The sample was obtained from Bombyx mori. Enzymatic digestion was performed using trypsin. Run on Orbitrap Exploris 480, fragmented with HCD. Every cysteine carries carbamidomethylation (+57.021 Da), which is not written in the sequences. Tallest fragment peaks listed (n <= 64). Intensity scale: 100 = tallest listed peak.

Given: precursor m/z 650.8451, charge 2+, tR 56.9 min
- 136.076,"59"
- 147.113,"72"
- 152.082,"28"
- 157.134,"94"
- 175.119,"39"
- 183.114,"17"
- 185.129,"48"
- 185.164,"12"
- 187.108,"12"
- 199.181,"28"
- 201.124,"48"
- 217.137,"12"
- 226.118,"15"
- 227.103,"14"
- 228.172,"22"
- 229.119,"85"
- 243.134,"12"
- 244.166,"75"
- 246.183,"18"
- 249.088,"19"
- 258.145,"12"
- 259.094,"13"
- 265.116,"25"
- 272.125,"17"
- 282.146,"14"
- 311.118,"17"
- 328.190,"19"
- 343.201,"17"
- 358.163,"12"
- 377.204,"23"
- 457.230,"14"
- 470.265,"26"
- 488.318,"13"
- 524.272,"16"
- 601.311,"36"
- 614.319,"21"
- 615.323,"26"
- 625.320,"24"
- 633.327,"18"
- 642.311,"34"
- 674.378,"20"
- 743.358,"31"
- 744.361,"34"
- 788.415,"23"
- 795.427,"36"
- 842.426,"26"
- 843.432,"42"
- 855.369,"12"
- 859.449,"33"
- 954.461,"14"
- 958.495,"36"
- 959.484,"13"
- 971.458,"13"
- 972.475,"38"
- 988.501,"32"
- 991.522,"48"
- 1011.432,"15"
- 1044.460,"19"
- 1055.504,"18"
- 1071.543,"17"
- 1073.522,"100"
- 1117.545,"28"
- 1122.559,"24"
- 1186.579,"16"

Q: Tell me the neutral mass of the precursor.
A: Take the m/z, subtract 1.00728, multiply what remains by 2, and you get 1299.676 Da.

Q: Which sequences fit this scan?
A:
- VKDYGLTFTEK, almost certain, 99%

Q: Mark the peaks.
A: y9 = 1073.522 | y1 = 147.113 | imm Y = 136.076 | y10++ = 601.311 | y7 = 795.427 | y8 = 958.495 | y5 = 625.320 | y3 = 377.204 | b2 = 228.172 | y9-H2O = 1055.504 | b3 = 343.201 | y4 = 524.272 | b5++ = 282.146 | y2-H2O = 258.145

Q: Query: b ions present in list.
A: b2, b3 and b5.

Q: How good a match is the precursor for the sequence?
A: Taking 650.8428 as the calculated m/z, the error equals +3.5 ppm.

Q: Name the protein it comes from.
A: Voltage-dependent anion-selective channel protein 3 (101739703, A0A8R2APP9), residues 147 to 157.

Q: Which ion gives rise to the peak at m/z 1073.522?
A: The ion observed at m/z 1073.522 is y9. It represents the last 9 residues (DYGLTFTEK), charge 1+.